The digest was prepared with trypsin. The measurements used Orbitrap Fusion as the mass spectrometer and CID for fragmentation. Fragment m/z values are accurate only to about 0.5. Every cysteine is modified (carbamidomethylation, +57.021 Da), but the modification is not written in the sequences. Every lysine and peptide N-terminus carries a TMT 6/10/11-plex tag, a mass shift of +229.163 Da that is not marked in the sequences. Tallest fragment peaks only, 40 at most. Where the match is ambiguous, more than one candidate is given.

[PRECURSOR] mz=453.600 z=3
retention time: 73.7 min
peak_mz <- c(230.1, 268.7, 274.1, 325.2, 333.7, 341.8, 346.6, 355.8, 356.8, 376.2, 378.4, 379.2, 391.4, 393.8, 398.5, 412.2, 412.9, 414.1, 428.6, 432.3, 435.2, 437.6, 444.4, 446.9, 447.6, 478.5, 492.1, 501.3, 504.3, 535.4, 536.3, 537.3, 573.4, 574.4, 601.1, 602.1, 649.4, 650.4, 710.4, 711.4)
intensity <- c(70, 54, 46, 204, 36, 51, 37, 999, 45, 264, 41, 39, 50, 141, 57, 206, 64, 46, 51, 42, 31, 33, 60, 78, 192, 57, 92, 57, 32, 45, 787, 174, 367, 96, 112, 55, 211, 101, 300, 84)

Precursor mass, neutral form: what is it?
Neutral mass = 3 × (m/z − 1.00728) = 1357.778 Da.

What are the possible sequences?
TLEHLCK [high]

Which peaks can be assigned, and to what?
325.2 is y3++, 355.8 is b4++, 376.2 is y1, 393.8 is y4++, 412.2 is b5++, 444.4 is b2, 447.6 is p-H2O+++, 536.3 is y2, 537.3 is y2 M+1, 573.4 is b3, 574.4 is b3 M+1, 649.4 is y3, 650.4 is y3 M+1, 710.4 is b4, 711.4 is b4 M+1

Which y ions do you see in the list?
y1, y2, y3 and y4.

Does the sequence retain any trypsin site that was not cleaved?
No, none.

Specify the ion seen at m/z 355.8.
You are looking at b4++ at m/z 355.8, which corresponds to the first 4 residues (TLEH), charge 2+.